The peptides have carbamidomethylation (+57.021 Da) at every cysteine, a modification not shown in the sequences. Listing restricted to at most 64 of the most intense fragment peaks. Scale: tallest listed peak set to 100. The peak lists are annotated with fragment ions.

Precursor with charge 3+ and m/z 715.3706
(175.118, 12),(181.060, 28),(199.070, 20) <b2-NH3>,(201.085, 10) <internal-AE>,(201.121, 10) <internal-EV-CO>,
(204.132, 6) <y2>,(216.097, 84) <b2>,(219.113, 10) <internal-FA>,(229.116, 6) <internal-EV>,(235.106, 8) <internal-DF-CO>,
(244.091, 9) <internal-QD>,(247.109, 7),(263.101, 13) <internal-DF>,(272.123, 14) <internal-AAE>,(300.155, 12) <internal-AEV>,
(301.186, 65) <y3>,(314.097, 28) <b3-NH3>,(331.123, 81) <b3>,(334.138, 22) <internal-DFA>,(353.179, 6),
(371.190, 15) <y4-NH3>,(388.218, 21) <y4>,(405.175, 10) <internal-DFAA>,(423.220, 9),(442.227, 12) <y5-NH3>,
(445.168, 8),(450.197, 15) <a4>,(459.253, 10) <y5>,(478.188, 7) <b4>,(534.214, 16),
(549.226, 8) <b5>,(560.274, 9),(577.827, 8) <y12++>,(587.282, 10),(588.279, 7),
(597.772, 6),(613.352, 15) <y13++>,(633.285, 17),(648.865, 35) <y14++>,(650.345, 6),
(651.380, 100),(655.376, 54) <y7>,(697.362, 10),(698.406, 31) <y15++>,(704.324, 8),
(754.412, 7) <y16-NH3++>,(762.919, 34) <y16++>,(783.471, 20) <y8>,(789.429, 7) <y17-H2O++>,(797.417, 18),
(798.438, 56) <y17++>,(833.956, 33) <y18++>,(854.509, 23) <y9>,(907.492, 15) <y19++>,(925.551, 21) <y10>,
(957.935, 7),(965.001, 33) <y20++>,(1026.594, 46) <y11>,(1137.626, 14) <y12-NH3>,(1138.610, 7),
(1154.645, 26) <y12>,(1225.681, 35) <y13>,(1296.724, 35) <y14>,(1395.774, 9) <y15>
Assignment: SQDFAAEVAAQTAAKPVASPGK - almost certain
Modified residues: none
Chemical formula: C93H150N26O32
Mass error: -0.5 ppm
Matched intensity: 78%
Backbone bonds with an ion: 18 of 21
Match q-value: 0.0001
Neutral mass: 2143.090 Da

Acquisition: Biological source: Nicotiana benthamiana. The sample: material: leaf; treatment: biotin labelling; time: 2 h; extract: streptavidin enrichment of biotinylated proteins. Digestion of the proteins employed trypsin. Instrument: Q Exactive, HCD.